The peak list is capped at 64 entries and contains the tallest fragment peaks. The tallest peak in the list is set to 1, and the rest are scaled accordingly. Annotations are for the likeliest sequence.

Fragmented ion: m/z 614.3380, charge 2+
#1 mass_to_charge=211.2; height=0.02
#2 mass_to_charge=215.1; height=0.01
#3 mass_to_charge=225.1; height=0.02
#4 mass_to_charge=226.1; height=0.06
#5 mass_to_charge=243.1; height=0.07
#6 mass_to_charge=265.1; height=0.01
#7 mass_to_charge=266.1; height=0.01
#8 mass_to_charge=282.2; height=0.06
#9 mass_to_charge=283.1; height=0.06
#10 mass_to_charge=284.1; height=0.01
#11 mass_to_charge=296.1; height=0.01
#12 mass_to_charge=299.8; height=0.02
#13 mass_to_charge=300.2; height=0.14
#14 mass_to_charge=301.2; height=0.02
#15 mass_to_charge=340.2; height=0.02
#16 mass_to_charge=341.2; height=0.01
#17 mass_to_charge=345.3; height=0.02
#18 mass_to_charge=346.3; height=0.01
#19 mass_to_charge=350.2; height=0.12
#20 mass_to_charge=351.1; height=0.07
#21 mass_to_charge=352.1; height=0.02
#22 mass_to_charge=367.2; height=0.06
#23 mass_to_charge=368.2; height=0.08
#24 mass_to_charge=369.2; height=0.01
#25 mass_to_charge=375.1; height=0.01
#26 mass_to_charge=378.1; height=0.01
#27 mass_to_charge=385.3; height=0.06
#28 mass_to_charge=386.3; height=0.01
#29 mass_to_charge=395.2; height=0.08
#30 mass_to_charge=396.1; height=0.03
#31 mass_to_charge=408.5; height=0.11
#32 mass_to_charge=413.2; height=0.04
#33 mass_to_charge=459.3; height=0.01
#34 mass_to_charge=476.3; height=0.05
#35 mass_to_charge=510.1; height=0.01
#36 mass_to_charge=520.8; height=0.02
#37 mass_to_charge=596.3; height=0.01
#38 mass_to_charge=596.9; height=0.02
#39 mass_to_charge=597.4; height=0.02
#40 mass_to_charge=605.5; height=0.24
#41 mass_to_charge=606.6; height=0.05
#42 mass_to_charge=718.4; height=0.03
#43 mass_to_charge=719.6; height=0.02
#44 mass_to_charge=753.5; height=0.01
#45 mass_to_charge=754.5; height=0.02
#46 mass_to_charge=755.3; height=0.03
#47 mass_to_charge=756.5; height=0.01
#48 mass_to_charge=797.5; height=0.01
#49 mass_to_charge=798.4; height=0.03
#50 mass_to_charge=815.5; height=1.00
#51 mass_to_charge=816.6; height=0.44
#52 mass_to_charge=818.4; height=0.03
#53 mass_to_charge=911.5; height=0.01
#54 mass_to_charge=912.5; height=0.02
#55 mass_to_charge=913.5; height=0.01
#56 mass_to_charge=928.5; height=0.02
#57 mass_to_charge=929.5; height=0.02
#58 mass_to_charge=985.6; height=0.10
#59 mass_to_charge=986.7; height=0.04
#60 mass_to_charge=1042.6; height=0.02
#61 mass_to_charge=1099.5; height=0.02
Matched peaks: y4 at 476.3, y6 +IE at 718.4, y7 +P at 815.5, y7^2 at 408.5, y8 +I at 928.5, y9 +G at 985.6, y10 +N at 1099.5, b2 +QN at 243.1, b3 +G at 300.2, b4 +I at 413.2, y7-17 at 798.4, b2-18 at 225.1, b2-17 at 226.1, b3-18 at 282.2, b3-17 at 283.1, b4-18 at 395.2, a4 at 385.3, a9 at 912.5, precursor-18^2 at 605.5, y6 13C at 719.6, y7 13C at 816.6, y9 13C at 986.7
Rank 1: QNGIPIETSLR (almost certain)
Modified residues: none | Calculated mass: 1226.6619 Da | Backbone bonds with an ion: 6 of 10 | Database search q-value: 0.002 | Cleavage: one end was not made by the enzyme | Residues whose order the peaks leave open: I6-E7, T8-R11

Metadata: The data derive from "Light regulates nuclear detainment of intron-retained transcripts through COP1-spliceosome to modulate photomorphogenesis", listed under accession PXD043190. The sample was prepared from Arabidopsis thaliana. Experimental condition: genotype: DCS6 overexpression (YFP tag); treatment: immunoprecipitation bait DCS6 (YFP tag). Protein digestion was performed with trypsin. MS/MS on Orbitrap Fusion, fragmentation by HCD. Expect fragment mass errors of up to 0.5 m/z.